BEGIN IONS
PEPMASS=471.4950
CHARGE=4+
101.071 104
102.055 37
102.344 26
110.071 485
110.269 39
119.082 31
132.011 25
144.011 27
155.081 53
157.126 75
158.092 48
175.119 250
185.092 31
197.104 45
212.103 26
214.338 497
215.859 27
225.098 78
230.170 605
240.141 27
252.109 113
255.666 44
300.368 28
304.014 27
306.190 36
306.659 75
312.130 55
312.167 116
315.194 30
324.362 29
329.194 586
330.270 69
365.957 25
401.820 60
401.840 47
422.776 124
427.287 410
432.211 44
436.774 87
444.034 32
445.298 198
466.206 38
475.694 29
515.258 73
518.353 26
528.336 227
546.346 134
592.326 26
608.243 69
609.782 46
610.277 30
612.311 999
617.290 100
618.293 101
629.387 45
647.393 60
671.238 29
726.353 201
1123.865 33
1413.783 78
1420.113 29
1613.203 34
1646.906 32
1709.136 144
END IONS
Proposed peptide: K[+229.1629]STTQASSHNPGEPGR (fairly confident) or [+229.1629]-KSTTQASSHNPGEPGR (doubtful)
Too few site-determining ions to place the modification firmly.
Mass error: +0.7 ppm
Matched intensity: 72%
Bonds covered: 9 of 15
Protein: Specifically androgen-regulated gene protein (SARG, Q9BW04)
Organism: Homo sapiens
Order taken from the database: K1-S2, Q5-S8, G12-E13, P14-G15
What each peak is (first sequence):
mz,ion
175.12,y1
329.19,y3
515.26,y5
612.31,y6
306.66,y6^2+
726.35,y7
432.21,y8^2+
445.30,b2
546.35,b3
647.39,b4
158.09,y1-NH3
312.17,y3-NH3
609.78,y12-H2O^2+
610.28,y12-NH3^2+
427.29,b2-H2O
528.34,b3-H2O
629.39,b4-H2O
315.19,b4-H2O^2+
330.27,a1
518.35,a3
155.08,int(PG)
197.10,int(SH-CO)
212.10,int(NP)
225.10,int(SH)
252.11,int(HN)
312.13,int(SSH)
101.07,Imm-Q
102.06,Imm-E
110.07,Imm-H
230.17,cleaved tag

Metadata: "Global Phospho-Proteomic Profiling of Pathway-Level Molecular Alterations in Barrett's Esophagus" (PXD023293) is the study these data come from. This one is from Homo sapiens. The enzyme used for digestion was trypsin. MS/MS acquired on Q Exactive HF-X. Charge deconvolution was applied to those fragments whose charge was readable.